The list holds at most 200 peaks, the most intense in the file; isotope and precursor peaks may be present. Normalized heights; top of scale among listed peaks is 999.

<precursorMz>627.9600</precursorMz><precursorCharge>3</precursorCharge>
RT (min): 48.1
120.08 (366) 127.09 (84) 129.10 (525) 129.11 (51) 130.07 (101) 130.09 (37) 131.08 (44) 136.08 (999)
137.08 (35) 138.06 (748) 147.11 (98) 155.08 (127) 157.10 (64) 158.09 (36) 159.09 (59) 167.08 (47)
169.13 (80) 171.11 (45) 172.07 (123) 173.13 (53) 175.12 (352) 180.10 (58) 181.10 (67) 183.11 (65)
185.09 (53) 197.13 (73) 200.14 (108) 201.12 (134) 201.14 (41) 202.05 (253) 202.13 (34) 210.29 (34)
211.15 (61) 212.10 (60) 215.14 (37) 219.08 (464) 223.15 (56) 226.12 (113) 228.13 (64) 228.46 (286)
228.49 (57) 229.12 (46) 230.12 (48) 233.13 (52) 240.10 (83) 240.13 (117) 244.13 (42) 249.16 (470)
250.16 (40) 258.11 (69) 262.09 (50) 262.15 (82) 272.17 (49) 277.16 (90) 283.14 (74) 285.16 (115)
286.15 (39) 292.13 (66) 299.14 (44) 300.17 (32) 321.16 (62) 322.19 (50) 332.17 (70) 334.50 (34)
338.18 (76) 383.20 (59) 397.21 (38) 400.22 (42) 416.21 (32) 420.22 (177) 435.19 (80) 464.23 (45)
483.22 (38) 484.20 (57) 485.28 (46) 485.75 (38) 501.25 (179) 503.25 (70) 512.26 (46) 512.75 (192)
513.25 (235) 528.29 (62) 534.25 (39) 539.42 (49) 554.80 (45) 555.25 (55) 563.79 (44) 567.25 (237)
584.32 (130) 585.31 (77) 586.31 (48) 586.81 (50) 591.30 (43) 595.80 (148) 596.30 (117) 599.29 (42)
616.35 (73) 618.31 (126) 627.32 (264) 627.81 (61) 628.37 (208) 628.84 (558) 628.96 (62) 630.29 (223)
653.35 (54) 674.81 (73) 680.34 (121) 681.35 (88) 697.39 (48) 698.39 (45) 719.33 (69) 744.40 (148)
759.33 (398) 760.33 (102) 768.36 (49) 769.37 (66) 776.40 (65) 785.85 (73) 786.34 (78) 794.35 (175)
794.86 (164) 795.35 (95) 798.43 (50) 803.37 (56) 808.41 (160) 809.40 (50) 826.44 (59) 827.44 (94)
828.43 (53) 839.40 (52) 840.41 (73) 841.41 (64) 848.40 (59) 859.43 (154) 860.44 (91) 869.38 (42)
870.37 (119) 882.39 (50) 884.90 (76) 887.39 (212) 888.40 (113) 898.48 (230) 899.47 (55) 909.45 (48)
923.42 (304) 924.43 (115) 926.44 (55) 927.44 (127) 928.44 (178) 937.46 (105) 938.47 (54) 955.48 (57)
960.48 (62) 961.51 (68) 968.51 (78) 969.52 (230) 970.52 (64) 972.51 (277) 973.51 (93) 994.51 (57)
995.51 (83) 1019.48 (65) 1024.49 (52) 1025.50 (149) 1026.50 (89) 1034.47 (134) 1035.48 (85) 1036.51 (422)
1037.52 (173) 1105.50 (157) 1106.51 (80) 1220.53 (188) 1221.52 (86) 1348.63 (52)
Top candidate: LYQEKDAFQEEYYR (high)
Modifications: none
Formula: C86H120N20O28
Theoretical neutral mass: 1880.8581 Da
Matched intensity: 28%
Bond coverage: 12 of 13
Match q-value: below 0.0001
Protein: 1-acyl-sn-glycerol-3-phosphate acyltransferase delta (AGPAT4, Q9NRZ5)
Observed mass: 1880.858 Da
Order not shown by the fragments: Q3-E4
Assignments:
136.08: imm(Y)
249.16: a2
759.33: y5
120.08: imm(F)
175.12: y1
630.29: y4
887.39: y6
1220.53: y9
501.25: y3
794.35: y12-H2O^2
794.86: y12-H2O^2 13C
1105.50: y8
1034.47: y7
870.37: y6-NH3
888.40: y6 13C
760.33: y5 13C
795.35: y12-H2O^2 13C2
277.16: b2
1221.52: y9 13C
1035.48: y7 13C
995.51: b8
1106.51: y8 13C
435.19: y6-H2O^2
338.18: y2
884.90: y13^2
674.81: y10^2
321.16: y2-NH3
848.40: b7
803.37: y12^2
1348.63: y10
129.11: imm(R)
869.38: y6-H2O
250.16: a2 13C
158.09: y1-NH3
137.08: imm(Y) 13C
Likely interfering peptide: AM(+15.99)LDQLM(+15.99)GTSR [z=2] - b2 219.08, y2 262.15, b3 332.17, y4 420.22, y5 567.25, y6 680.34, y7 808.41, y8 923.42, y9 1036.51

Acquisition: Sample origin: Homo sapiens. Sample conditions: strain: HEK-293T; material: nuclear extract; extract: mNeonGreen-Trap immunoprecipitation. Proteins were proteolysed with trypsin. MS2 spectra: HCD, acquired on Orbitrap Exploris 480.